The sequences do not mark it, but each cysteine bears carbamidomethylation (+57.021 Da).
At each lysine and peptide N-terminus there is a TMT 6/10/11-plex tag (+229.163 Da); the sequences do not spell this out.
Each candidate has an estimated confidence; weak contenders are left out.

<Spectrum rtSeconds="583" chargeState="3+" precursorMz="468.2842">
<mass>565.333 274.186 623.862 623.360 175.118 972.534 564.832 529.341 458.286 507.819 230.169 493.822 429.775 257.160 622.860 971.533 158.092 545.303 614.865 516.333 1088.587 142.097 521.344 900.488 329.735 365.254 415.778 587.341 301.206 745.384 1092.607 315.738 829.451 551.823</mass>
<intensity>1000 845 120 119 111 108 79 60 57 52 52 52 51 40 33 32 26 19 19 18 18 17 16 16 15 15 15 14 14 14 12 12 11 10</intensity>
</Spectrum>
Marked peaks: 175.118: y1; 274.186: y2; 545.303: y5; 745.384: y7; 551.823: y8++; 301.206: b1; 329.735: b2++; 365.254: b3++; 429.775: b4++; 458.286: b5++; 507.819: b6++; 565.333: b7++; 614.865: b8++; 158.092: y1-NH3; 257.160: y2-NH3; 230.169: cleaved tag
Proposed peptides:
* AKAEGVDVR [0.99]
Modifications: only the fixed ones
Chemical formula: C55[13C]8H109N15[15N]2O18
Calculated monoisotopic mass: 1401.8346 Da
Mass error: -2.7 ppm
Matched intensity: 76%
Bond coverage: 8 of 8
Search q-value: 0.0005
Taxon: Chaetomium thermophilum

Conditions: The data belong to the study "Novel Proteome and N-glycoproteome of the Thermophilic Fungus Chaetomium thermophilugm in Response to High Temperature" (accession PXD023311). The sample analysed here came from Thermochaetoides thermophila. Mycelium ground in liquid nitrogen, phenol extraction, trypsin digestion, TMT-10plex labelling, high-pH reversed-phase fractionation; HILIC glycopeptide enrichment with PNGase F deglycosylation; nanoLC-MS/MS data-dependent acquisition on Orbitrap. Experimental condition: strain: CGMCC 3.17990; material: mycelium; medium: CCM medium; time: 3 days growth; temperature: 30, 50 and 55 °C mixed in one TMT set; fraction: 16. Peptides were generated by digestion with trypsin. The measurements used Q Exactive Plus as the mass spectrometer and HCD for fragmentation.